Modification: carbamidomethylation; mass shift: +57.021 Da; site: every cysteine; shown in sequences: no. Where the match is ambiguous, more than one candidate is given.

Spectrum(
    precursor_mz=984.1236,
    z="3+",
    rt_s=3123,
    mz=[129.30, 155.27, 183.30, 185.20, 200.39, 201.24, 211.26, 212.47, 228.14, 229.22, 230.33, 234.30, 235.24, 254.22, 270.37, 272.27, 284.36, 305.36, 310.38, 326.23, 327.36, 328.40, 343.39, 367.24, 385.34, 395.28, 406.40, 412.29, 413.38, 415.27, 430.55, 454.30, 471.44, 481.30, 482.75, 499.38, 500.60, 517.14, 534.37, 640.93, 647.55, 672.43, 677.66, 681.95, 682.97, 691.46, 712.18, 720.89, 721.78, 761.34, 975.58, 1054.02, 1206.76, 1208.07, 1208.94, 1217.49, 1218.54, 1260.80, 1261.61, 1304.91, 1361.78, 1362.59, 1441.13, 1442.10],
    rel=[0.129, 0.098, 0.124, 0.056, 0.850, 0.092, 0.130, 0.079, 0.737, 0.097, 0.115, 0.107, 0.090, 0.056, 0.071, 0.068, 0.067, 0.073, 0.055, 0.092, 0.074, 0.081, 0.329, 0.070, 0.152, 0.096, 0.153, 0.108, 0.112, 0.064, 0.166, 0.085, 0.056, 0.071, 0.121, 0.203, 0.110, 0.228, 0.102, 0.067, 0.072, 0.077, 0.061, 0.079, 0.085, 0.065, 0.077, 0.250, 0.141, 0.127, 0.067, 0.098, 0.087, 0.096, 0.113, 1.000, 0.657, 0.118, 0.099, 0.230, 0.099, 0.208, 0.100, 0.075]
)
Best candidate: no reliable match
Precursor neutral mass: 2949.349 Da

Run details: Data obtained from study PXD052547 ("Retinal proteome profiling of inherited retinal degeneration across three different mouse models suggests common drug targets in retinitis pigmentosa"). Source organism: Mus musculus. The sample: material: retina; genotype: RhoP23H/WT heterozygous; health: retinitis pigmentosa model (autosomal dominant). Proteins were proteolysed with trypsin. Tandem mass spectra were obtained on Orbitrap Fusion Lumos by means of HCD fragmentation. Fragment tolerance: 0.5 m/z.